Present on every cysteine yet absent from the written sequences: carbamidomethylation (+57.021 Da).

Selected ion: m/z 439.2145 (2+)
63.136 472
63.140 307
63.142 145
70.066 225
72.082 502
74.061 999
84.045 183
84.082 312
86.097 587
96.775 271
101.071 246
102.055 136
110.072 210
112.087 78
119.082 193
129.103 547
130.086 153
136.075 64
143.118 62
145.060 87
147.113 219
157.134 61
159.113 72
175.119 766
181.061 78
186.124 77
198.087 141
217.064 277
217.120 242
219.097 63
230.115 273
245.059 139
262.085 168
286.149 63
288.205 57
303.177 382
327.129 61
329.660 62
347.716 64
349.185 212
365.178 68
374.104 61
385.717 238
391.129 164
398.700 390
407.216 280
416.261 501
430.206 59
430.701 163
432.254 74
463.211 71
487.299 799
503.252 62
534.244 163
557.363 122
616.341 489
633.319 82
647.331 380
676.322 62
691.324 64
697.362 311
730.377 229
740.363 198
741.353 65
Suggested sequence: M[+15.9949]NEALQR, confident, 99%
Modified residues: oxidation on M1; Molecular formula: C34H60N12O13S; Monoisotopic mass: 876.4124 Da; Precursor error: +2.4 ppm; Matched intensity: 40%; Backbone bonds with an ion: 6 of 6; Precursor neutral mass: 876.414 Da; Stretches of unproven order: none
Fragment matches: 487.30 is y4, 175.12 is y1, 86.10 is imm L/I, 416.26 is y3, 616.34 is y5, 303.18 is y2, 407.22 is precursor-CH4SO^2+, 101.07 is imm Q, 730.38 is y6, 84.05 is imm E-H2O, 262.09 is b2, 391.13 is b3, 430.70 is precursor-NH3^2+, 198.09 is b2-CH4SO, 245.06 is b2-NH3, 102.06 is imm E, 112.09 is imm R-NH3, 286.15 is y2-NH3, 327.13 is b3-CH4SO, 374.10 is b3-NH3, 430.21 is precursor-H2O^2+

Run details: The sample was digested using trypsin. Spectra were acquired by HCD fragmentation; the instrument was Q Exactive.